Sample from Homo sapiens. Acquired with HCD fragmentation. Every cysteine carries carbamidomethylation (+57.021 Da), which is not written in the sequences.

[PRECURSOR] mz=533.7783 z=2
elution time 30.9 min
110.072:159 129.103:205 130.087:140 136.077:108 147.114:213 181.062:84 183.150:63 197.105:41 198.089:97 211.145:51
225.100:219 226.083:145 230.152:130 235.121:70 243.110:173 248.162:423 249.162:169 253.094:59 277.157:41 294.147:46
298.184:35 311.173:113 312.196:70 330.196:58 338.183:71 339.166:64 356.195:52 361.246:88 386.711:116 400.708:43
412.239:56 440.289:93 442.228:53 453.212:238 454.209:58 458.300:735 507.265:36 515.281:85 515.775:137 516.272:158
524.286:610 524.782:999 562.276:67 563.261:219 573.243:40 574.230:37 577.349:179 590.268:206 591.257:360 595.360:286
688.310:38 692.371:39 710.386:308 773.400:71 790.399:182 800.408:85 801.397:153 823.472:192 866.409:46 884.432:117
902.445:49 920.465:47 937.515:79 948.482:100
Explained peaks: 147.114 = y1; 248.162 = y2; 361.246 = y3; 458.300 = y4; 595.360 = y5; 298.184 = y5(2+); 710.386 = y6; 823.472 = y7; 412.239 = y7(2+); 937.515 = y8; 243.110 = b2; 356.195 = b3; 129.103 = y1-H2O; 130.087 = y1-NH3; 230.152 = y2-H2O; 440.289 = y4-H2O; 577.349 = y5-H2O; 692.371 = y6-H2O; 225.100 = b2-H2O; 226.083 = b2-NH3; 338.183 = b3-H2O; 339.166 = b3-NH3; 453.212 = b4-H2O; 590.268 = b5-H2O; 591.257 = b5-NH3; 688.310 = b6-NH3; 800.408 = b7-H2O; 801.397 = b7-NH3; 400.708 = b7-H2O(2+); 902.445 = b8-NH3; 524.286 = p-H2O(2+); 524.782 = p-NH3(2+); 183.150 = int. PL-CO; 211.145 = int. PL; 235.121 = int. HP; 253.094 = int. DH; 312.196 = int. PLT; 110.072 = H immonium
Peptide matches: {"QNIDHPLTK picked at isotope +1": 0.90}
Explained intensity: 76%
Source protein: Semaphorin-6D (SEMA6D, Q8NFY4)
Position in protein: 854-862
Neutral mass: 1065.542 Da (M+1 peak)